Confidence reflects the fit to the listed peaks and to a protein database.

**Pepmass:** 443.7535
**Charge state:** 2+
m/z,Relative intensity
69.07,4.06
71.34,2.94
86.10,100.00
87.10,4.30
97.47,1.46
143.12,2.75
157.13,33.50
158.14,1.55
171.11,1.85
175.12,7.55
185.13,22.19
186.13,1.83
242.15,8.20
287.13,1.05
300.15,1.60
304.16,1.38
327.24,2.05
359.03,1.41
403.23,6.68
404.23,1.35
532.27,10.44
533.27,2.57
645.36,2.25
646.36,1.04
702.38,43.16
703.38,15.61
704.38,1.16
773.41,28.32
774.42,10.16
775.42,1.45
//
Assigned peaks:
* 86.10 = Imm-L/I
* 702.38 = y6
* 157.13 = a2
* 773.41 = y7
* 185.13 = b2
* 703.38 = y6 M+1
* 532.27 = y4
* 774.42 = y7 M+1
* 242.15 = b3
* 533.27 = y4 M+1
* 645.36 = y5
* 327.24 = a4
* 646.36 = y5 M+1
First choice: (ac)-AAGIQEKK
Confidence: confident
Other contenders: none close
Mods: acetylation on the N-terminus
Elemental formula: C38H67N11O13
Calculated mass: 885.4920 Da
Backbone bonds with an ion: 4 of 7
Observed mass: 885.492 Da

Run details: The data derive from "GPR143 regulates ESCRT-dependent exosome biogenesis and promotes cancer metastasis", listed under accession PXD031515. The biological source of the sample is Homo sapiens. For these measurements the instrument was Q Exactive. Fragment tolerance: 0.5 m/z.